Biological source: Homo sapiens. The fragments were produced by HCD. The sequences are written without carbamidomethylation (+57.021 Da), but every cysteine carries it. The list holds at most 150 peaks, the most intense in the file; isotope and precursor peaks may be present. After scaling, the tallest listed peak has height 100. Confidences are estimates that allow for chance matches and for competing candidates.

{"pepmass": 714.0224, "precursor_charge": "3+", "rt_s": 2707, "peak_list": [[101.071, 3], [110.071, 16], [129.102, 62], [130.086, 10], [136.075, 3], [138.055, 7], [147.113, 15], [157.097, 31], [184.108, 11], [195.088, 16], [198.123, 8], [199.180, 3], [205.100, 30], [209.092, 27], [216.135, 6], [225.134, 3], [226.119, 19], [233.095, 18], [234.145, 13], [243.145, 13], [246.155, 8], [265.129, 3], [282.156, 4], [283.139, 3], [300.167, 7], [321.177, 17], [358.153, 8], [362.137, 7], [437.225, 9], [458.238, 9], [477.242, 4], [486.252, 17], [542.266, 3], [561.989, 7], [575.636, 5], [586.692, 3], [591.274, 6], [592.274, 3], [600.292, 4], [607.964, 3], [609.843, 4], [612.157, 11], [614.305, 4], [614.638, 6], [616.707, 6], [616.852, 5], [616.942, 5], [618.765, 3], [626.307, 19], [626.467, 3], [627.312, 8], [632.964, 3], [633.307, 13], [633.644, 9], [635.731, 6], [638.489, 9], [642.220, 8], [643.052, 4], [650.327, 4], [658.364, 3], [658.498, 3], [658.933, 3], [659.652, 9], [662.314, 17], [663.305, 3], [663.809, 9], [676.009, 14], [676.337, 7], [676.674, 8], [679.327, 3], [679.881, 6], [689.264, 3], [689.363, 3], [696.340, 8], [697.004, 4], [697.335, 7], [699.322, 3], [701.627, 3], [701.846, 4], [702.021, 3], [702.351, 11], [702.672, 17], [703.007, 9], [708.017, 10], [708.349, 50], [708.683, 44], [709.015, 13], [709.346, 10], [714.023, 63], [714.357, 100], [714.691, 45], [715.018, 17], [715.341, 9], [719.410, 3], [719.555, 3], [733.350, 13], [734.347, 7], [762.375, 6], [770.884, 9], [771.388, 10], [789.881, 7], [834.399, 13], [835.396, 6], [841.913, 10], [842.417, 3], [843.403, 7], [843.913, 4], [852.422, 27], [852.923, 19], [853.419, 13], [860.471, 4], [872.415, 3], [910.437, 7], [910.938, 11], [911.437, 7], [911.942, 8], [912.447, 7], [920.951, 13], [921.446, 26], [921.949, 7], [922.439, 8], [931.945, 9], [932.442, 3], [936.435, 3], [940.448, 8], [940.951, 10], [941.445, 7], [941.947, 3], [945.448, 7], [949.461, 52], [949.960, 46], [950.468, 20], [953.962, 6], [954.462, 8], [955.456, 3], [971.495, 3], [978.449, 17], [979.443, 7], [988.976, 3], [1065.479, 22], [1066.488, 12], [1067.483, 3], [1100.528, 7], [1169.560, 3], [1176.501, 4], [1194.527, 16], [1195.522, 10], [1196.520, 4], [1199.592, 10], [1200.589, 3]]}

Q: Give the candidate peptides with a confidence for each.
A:
#1 NKGHYQNVVEVREEHSSK (prob. 99%)

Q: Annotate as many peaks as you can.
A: 714.357 = precursor^3+i; 714.023 = precursor^3; 129.102 = y1-18; 949.461 = y16^2; 708.349 = precursor-17^3; 949.960 = y16^2+i; 714.691 = precursor^3+2i; 708.683 = precursor-17^3+i; 852.422 = y14^2; 921.446 = y15^2+i; 950.468 = y16^2+2i; 226.119 = b2-17; 626.307 = b11-17^2; 852.923 = y14^2+i; 321.177 = y3; 486.252 = y8^2; 110.071 = imm. H; 195.088 = int. GH; 147.113 = y1; 676.009 = y17^3; 234.145 = y2; 920.951 = y15^2; 709.015 = precursor-17^3+2i; 633.307 = y16^3; 243.145 = b2; 853.419 = y14^2+2i; 910.938 = b15^2+i; 708.017 = precursor-18^3; 841.913 = b14^2; 940.951 = y16-18^2+i; 709.346 = precursor-17^3+3i; 130.086 = y1-17; 771.388 = y13^2+i; 1199.592 = y10; 633.644 = y16^3+i; 437.225 = b4; 770.884 = y13^2; 458.238 = y4; 940.448 = y16-18^2; 358.153 = int. GHY; 954.462 = y8-17; 911.942 = b15^2+3i; 676.674 = y17^3+2i; 676.337 = y17^3+i; 1100.528 = y9; 300.167 = b3; 945.448 = b16-17^2; 921.949 = y15^2+2i; 911.437 = b15^2+2i; 941.445 = y16-18^2+2i; 843.403 = y14-18^2; 910.437 = b15^2; 953.962 = b16^2; 614.638 = y15^3+i; 216.135 = y2-18; 762.375 = y13-17^2; 614.305 = y15^3; 282.156 = b3-18; 600.292 = b5; 477.242 = y8-18^2; 872.415 = y7; 971.495 = y8; 941.947 = y16-18^2+3i; 225.134 = b2-18; 988.976 = b17-17^2; 842.417 = b14^2+i; 542.266 = y9-17^2; 136.075 = imm. Y; 283.139 = b3-17; 101.071 = imm. Q; 1169.560 = b10; 1200.589 = y10+i